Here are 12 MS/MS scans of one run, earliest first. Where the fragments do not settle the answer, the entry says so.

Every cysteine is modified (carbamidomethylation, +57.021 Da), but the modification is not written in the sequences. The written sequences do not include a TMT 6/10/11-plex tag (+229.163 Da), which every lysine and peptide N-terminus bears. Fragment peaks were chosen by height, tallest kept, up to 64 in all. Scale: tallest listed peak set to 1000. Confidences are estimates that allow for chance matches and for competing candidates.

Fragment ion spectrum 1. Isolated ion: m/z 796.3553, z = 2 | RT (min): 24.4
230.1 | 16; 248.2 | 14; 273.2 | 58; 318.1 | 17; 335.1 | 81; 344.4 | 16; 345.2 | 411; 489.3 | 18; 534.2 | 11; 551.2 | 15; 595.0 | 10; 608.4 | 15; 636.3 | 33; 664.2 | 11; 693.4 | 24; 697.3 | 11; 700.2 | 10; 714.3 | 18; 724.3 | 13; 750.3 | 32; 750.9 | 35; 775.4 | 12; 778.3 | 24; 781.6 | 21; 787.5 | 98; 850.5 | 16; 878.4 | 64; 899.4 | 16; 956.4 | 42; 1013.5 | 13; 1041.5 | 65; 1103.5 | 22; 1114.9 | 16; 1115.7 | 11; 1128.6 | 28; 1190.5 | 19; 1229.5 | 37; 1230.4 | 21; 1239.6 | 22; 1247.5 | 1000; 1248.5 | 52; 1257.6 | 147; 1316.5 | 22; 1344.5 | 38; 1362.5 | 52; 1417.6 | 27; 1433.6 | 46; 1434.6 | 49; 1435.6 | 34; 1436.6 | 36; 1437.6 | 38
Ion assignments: y2 +CR at 335.1 | y5 +YSE at 714.3 | y8 +GGQ at 956.4 | y9 +F at 1103.5 | y11 +GS at 1247.5 | b1 +N[Deamidated] at 345.2 | b3 +GS at 489.3 | b4 +F at 636.3 | b5 +G at 693.4 | b6 +G at 750.3 | b7 +Q at 878.4 | b8 +Y at 1041.5 | b9 +S at 1128.6 | b10 +E at 1257.6 | b11 +C at 1417.6 | y11-H2O at 1229.5 | b10-H2O at 1239.6 | prec-H2O++ at 787.5 | y11 M+1 at 1248.5
Putative IDs:
1. N[Deamidated]GSFGGQYSECR, 99%
Molecular formula: C63[13C]4H99N18[15N]O24S
Precursor error: +1.6 ppm
Residues whose order the peaks leave open: G2-S3

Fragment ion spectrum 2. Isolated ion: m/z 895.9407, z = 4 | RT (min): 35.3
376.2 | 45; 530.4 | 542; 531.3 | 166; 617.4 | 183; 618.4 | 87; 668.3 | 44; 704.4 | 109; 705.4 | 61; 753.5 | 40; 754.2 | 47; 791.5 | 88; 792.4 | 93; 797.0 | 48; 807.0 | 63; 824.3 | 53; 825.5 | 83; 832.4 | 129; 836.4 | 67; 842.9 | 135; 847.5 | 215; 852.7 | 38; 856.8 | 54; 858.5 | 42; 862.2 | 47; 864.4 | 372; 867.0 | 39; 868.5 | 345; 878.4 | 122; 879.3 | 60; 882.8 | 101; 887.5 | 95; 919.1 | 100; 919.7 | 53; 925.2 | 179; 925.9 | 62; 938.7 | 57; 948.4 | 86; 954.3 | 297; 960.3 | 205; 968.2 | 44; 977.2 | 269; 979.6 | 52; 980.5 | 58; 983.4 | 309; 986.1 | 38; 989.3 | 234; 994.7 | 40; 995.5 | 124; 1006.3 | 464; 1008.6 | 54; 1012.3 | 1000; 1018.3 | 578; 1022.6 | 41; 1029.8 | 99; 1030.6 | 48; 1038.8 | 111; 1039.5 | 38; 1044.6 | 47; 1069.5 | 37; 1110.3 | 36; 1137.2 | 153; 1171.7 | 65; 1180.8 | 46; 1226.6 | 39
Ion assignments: y1 +K at 376.2 | y3 +PG at 530.4 | y4 +S at 617.4 | y5 +S at 704.4 | y6 +S at 791.5 | y8 +ST at 979.6 | y13++ at 753.5 | y14++ +S at 797.0 | y20++ at 1110.3 | b17++ at 938.7 | b19++ +IS at 1038.8 | b23+++ at 825.5 | b24+++ +E at 868.5 | b19-H2O++ at 1029.8 | y3 M+1 at 531.3 | y4 M+1 at 618.4 | y5 M+1 at 705.4
Putative IDs:
1. SPSPSSPAAVN[Deamidated]HHSSSDISPVSNESTSSSPGK, 50%
2. something else, 50%

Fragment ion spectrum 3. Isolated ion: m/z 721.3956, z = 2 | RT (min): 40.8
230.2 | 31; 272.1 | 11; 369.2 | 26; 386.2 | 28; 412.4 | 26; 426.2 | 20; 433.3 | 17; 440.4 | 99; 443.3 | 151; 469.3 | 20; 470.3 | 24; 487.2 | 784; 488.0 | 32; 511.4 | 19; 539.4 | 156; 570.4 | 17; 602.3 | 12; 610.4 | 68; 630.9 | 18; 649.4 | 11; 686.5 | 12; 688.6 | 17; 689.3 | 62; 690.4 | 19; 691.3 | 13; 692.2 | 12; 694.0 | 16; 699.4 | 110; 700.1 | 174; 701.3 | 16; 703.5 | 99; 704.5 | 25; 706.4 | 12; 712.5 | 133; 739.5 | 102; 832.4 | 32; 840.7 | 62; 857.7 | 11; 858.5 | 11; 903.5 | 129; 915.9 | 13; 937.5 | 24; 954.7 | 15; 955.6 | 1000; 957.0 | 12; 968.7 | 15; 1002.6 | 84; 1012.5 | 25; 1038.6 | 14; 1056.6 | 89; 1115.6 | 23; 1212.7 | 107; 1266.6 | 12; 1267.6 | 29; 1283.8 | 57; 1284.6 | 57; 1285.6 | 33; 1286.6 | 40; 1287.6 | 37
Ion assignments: y3 +PNR at 386.2 | y4 +T at 487.2 | y6 +TD at 703.5 | y7 +E at 832.4 | y8 +A at 903.5 | y9 +V at 1002.6 | y10 +L at 1115.6 | b2 +PL at 440.4 | b3 +V at 539.4 | b4 +A at 610.4 | b5 +E at 739.5 | b7 +TD at 955.6 | b8 +T at 1056.6 | b10 +PN at 1267.6 | y3-NH3 at 369.2 | y4-H2O at 469.3 | y4-NH3 at 470.3 | y8-H2O++ at 443.3 | b7-H2O at 937.5 | a2 at 412.4 | prec-H2O++ at 712.5 | y4 M+1 at 488.0 | y6 M+1 at 704.5
Putative IDs:
1. PLVAETDTPNR, 99%
Molecular formula: C59[13C]4H105N16[15N]O21
Precursor error: -0.6 ppm
Residues whose order the peaks leave open: T6-D7, P9-N10

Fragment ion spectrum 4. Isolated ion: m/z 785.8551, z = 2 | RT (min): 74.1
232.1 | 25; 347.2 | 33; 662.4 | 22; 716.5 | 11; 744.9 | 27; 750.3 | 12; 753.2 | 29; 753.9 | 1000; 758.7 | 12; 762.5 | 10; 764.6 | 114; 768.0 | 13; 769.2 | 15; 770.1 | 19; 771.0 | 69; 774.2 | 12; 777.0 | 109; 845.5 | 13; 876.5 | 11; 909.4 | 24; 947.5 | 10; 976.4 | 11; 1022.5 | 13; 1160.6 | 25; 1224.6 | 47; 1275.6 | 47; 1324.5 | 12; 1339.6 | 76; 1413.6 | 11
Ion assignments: y2 +GR at 232.1 | y3 +D at 347.2 | y6 +LSD at 662.4 | b6 at 909.4 | b7 +L at 1022.5 | b9 +SD at 1224.6 | b10 +D at 1339.6 | prec-H2O++ at 777.0
Putative IDs:
1. W[Dioxidation]M[Oxidation]GGAELSDDGR, 40%
2. something else, 60%

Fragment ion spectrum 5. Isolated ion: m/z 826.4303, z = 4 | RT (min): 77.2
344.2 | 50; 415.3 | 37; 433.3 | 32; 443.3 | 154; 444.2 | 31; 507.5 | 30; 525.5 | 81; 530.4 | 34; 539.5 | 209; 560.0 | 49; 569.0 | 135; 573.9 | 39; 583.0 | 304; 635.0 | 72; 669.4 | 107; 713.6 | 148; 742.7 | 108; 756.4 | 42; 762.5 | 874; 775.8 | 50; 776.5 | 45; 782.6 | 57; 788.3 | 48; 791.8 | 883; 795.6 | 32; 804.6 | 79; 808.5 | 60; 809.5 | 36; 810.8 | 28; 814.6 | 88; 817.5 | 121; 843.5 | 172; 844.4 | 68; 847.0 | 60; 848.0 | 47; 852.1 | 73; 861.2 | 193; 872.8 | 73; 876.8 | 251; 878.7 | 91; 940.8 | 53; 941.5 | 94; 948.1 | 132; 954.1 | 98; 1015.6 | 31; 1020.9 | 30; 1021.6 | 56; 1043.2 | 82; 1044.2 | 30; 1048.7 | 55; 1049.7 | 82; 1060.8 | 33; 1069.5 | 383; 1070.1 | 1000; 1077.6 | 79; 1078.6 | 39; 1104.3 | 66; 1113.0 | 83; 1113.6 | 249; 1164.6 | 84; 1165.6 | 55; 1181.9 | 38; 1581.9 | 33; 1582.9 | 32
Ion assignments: y2 +GK at 433.3 | y7++ at 507.5 | y10++ +AAL at 635.0 | y13 +PSE at 1581.9 | y13++ at 791.8 | y15++ +GL at 876.8 | y17++ +CE at 1020.9 | y18++ +P at 1069.5 | y18+++ at 713.6 | y19++ +S at 1113.0 | y19+++ at 742.7 | y20++ +H at 1181.9 | y20+++ at 788.3 | y23+++ +SSP at 878.7 | y25+++ +PE at 954.1 | b1 +N at 344.2 | b2 +V at 443.3 | b4 +PE at 669.4 | b5 +S at 756.4 | b6 +S at 843.5 | b8 +PH at 1077.6 | b8++ at 539.5 | b9 +S at 1164.6 | b9++ at 583.0 | b13++ at 804.6 | b14++ +L at 861.2 | y21-H2O+++ at 814.6 | y25-H2O+++ at 948.1 | a8 at 1049.7 | b2 M+1 at 444.2 | b6 M+1 at 844.4 | b8 M+1 at 1078.6 | b9 M+1 at 1165.6 | y13 M+1 at 1582.9
Putative IDs:
1. NVPESSPHSPCEGLPSEAALTPRPEGK via the M+1 peak, 99%
Molecular formula: C136[13C]8H231N37[15N]2O47S
Residues whose order the peaks leave open: P3-E4, C11-E12, P15-E17, A18-L20, T21-E25, G26-K27

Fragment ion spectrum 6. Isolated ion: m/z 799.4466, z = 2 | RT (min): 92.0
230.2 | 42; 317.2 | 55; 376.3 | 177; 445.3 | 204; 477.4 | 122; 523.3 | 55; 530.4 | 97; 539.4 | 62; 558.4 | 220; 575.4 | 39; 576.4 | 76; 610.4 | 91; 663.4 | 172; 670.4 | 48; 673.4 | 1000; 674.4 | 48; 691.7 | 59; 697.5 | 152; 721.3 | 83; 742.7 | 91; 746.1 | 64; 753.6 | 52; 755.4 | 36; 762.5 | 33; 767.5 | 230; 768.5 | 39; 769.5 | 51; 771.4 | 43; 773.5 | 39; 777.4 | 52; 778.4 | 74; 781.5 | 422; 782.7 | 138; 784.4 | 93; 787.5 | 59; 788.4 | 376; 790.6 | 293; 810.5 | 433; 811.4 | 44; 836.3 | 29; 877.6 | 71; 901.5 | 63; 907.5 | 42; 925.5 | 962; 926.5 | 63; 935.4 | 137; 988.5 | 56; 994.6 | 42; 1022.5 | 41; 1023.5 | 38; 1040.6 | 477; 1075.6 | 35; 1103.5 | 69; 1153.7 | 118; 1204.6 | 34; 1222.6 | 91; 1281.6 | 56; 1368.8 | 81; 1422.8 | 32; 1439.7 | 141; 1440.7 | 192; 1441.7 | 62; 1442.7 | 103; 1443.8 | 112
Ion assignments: y1 +K at 376.3 | y2 +F at 523.3 | y3 +S at 610.4 | y4 +S at 697.5 | y5 +I at 810.5 | y6 +D at 925.5 | y7 +N[Deamidated] at 1040.6 | y8 +L at 1153.7 | y9 +Q at 1281.6 | b1 +S at 317.2 | b2 +Q at 445.3 | b3 +L at 558.4 | b4 +N[Deamidated] at 673.4 | b5 +D at 788.4 | b6 +I at 901.5 | b7 +S at 988.5 | b8 +S at 1075.6 | b9 +F at 1222.6 | y6-H2O at 907.5 | y7-H2O at 1022.5 | b5-NH3 at 771.4 | b9-H2O at 1204.6 | a3 at 530.4 | prec-H2O++ at 790.6 | b4 M+1 at 674.4 | y5 M+1 at 811.4 | y6 M+1 at 926.5
Putative IDs:
1. SQLN[Deamidated]DISSFK, 99%
Molecular formula: C65[13C]8H118N14[15N]2O23
Precursor error: +1.4 ppm
Residues whose order the peaks leave open: none

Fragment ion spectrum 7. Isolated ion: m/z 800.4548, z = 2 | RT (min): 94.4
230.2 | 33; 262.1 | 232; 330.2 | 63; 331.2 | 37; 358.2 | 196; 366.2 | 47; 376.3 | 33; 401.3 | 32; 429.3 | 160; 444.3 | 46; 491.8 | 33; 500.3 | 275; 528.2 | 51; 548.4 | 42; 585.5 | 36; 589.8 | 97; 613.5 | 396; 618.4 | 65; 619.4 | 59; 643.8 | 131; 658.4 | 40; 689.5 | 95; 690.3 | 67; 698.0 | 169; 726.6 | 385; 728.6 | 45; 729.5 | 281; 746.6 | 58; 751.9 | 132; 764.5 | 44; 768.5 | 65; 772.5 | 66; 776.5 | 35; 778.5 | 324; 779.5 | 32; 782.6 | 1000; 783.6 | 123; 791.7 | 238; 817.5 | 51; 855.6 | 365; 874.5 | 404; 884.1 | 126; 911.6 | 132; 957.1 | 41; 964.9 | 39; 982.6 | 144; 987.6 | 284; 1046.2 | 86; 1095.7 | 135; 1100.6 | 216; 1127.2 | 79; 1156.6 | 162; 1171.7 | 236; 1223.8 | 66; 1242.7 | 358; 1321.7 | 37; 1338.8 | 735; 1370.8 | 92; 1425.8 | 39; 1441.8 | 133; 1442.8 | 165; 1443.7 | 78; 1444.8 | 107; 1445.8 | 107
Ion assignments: y2 +SR at 262.1 | y5 +LQD at 618.4 | y6 +A at 689.5 | y7 +Q at 817.5 | y8 +G at 874.5 | y9 +L at 987.6 | y10 +L at 1100.6 | y11 +A at 1171.7 | y12 +A at 1242.7 | b1 +Q at 358.2 | b2 +A at 429.3 | b3 +A at 500.3 | b4 +L at 613.5 | b5 +L at 726.6 | b7 +GQ at 911.6 | b8 +A at 982.6 | b9 +L at 1095.7 | b10 +Q at 1223.8 | b11 +D at 1338.8 | b12 +S at 1425.8 | b11-NH3 at 1321.7 | a1 at 330.2 | a2 at 401.3 | a4 at 585.5 | prec-H2O++ at 791.7
Putative IDs:
1. QAALLGQALQDSR, 99%
Molecular formula: C65[13C]4H119N20[15N]O22
Precursor error: +0.5 ppm
Residues whose order the peaks leave open: none

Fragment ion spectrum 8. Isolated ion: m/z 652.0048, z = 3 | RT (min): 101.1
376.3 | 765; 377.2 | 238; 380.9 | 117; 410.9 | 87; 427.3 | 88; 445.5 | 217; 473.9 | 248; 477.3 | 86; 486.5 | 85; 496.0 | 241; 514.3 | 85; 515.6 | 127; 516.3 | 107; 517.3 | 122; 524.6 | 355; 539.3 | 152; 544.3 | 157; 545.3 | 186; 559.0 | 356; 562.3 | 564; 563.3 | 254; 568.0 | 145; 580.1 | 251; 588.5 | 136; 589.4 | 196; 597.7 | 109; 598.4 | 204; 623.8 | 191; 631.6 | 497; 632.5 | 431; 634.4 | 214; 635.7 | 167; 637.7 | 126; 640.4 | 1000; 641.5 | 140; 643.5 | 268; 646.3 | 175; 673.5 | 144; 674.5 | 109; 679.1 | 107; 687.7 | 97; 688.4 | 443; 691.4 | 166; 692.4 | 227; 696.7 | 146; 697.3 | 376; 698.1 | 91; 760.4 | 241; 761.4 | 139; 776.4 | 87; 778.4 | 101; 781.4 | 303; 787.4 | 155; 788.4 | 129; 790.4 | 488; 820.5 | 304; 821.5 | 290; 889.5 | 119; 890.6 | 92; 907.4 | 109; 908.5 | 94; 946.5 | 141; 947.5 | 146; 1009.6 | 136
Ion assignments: y1 +K at 376.3 | y2 +W at 562.3 | y3 +E at 691.4 | y4 +S[Dehydrated] at 760.4 | y4++ at 380.9 | y5 +E at 889.5 | y6 +G at 946.5 | y6++ at 473.9 | y7++ +T at 524.6 | y8++ +S at 568.0 | b3 +EVS at 545.3 | b4 +F at 692.4 | b5 +Q at 820.5 | b6 +S at 907.4 | b11++ at 697.3 | y2-H2O at 544.3 | prec-H2O+++ at 646.3 | y1 M+1 at 377.2 | y2 M+1 at 563.3 | y4 M+1 at 761.4
Putative IDs:
1. EVSFQSTGES[Dehydrated]EWK, 45%
2. EVSFQS[Dehydrated]TGESEWK, 15%
3. EVSFQSTGE[Dehydrated]SEWK, 15%
4. EVSFQSTGESE[Dehydrated]WK, 10%
5. something else, 15%

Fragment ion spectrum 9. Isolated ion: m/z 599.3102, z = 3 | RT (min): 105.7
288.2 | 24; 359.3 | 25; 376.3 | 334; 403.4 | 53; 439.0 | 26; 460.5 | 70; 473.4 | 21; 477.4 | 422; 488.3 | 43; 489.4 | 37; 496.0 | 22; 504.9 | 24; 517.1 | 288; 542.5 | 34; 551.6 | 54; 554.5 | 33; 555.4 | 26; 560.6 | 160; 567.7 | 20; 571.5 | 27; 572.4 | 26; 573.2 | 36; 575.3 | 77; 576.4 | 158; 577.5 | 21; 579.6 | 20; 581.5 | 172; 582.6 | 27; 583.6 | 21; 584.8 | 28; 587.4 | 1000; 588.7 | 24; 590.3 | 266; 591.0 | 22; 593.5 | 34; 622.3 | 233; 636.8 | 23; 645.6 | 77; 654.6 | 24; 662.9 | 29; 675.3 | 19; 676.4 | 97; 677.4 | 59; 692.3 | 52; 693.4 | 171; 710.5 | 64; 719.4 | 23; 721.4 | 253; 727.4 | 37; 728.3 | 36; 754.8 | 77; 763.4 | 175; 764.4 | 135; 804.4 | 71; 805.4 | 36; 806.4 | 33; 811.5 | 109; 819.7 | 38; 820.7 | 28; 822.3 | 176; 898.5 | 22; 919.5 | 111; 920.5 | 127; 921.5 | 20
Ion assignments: y3 +ALR at 359.3 | y4 +E at 488.3 | y5 +S at 575.3 | y6 +T at 676.4 | y7 +S at 763.4 | b4 at 692.3 | b6 +LN at 919.5 | b7++ +L at 517.1 | b8++ +S at 560.6
Putative IDs:
1. TMDDLNLSTSEALR via the M+1 peak, 85%
2. something else, 15%
Molecular formula: C71[13C]4H128N19[15N]O28S
Residues whose order the peaks leave open: T1-D4, L5-N6, A12-R14

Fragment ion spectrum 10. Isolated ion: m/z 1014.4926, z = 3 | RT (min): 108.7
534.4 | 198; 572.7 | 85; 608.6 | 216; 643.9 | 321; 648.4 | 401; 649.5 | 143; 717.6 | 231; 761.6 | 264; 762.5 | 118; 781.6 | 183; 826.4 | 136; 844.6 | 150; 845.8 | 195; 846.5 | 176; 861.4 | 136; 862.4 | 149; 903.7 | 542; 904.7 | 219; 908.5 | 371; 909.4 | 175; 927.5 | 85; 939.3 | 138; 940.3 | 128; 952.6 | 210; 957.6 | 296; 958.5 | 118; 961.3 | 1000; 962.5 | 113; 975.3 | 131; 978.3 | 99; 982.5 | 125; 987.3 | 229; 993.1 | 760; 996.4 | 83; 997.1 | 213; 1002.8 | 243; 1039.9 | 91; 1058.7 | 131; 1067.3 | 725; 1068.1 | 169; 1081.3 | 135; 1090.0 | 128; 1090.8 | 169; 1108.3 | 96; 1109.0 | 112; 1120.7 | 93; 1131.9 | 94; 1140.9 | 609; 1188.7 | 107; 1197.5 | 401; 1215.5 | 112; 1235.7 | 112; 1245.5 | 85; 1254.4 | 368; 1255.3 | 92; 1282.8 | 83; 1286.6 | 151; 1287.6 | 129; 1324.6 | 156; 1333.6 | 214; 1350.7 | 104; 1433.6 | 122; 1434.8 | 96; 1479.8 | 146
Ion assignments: y3 +GTK at 534.4 | y4 +N at 648.4 | y5 +L at 761.6 | y6 +M[Oxidation] at 908.5 | y8 +VI at 1120.7 | y9 +D at 1235.7 | y10 +D at 1350.7 | y11 +E at 1479.8 | y18++ at 1108.3 | b5 at 826.4 | b6 +T at 927.5 | b8++ +CG at 572.7 | b9 +A at 1215.5 | b10 +A at 1286.6 | b10++ at 643.9 | b11 +F at 1433.6 | b11++ at 717.6 | b12++ +Q at 781.6 | b13++ +E at 845.8 | b14++ +D at 903.7 | b15++ +D at 961.3 | b17++ +VI at 1067.3 | b18++ +M[Oxidation] at 1140.9 | b20++ +LN at 1254.4 | b21++ +G at 1282.8 | b19++ or b9-H2O at 1197.5 | y4 M+1 at 649.5 | y5 M+1 at 762.5 | b10 M+1 at 1287.6
Putative IDs:
1. AEVCHTCGAAFQEDDVIM[Oxidation]LNGTK via the M+1 peak, 70%
2. AEVCHTCGAAFQ[Deamidated]EDDVIM[Oxidation]LNGTK, 25%

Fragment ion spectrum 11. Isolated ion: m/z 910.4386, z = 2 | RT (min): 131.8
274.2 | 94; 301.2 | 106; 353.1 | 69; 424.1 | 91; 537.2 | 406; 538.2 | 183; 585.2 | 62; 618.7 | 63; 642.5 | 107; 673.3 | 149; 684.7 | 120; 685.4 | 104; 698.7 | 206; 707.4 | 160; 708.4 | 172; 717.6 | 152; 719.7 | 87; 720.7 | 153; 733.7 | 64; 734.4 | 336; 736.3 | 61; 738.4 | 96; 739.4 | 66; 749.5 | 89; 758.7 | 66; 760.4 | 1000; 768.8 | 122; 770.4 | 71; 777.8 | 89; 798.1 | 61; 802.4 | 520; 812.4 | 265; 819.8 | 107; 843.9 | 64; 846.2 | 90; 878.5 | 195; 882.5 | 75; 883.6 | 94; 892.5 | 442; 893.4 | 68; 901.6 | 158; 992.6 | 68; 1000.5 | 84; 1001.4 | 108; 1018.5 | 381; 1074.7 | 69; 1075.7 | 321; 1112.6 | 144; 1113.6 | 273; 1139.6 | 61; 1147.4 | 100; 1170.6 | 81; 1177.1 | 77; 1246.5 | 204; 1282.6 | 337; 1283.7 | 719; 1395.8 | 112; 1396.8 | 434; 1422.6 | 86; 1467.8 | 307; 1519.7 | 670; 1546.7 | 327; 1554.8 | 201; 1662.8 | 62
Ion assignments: y3 +SSC at 353.1 | y4 +A at 424.1 | y5 +L at 537.2 | y7 +GI at 707.4 | b4 at 738.4 | b8 at 1112.6 | b10 +GI at 1282.6 | b11 +L at 1395.8 | y5 M+1 at 538.2
Putative IDs:
1. ESEYSSSLGILASSC via the M+1 peak, 70%
2. something else, 30%

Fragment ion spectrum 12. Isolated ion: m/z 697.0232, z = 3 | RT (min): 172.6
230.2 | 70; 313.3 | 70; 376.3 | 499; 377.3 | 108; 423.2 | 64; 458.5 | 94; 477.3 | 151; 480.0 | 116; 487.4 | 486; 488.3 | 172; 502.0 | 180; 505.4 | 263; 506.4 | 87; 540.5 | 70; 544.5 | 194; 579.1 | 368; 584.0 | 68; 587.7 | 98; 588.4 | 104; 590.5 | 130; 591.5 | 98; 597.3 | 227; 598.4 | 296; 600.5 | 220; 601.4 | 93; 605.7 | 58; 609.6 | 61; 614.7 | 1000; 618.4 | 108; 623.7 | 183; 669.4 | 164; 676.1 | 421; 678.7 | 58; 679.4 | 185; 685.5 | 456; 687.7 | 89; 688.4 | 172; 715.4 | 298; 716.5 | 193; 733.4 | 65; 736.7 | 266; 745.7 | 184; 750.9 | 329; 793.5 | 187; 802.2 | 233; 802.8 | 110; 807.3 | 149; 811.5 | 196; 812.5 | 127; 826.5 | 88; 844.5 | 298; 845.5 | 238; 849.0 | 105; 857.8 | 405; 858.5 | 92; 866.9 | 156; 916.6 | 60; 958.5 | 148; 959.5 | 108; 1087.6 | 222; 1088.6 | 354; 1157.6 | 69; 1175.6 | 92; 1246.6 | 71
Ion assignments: no ion series assigned
Putative IDs: no reliable match

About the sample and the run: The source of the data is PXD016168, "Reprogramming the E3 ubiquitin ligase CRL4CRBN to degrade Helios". In terms of species, the sample is from Homo sapiens. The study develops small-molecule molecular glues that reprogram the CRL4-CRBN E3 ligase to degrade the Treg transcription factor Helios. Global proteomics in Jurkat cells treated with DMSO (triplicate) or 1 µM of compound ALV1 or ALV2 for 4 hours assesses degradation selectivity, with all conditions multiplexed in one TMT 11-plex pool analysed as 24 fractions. The sample: run type: fraction series; strain: Jurkat; material: cells; health: T-cell acute lymphoblastic leukemia cell line; time: 4 hours; tmt channels: vehicle (DMSO) x3, ALV1 1 µM, ALV2 1 µM; fraction: 7. The protease here was trypsin. Fragmentation: CID; instrument: Orbitrap Fusion Lumos. Fragment tolerance: 0.5 m/z.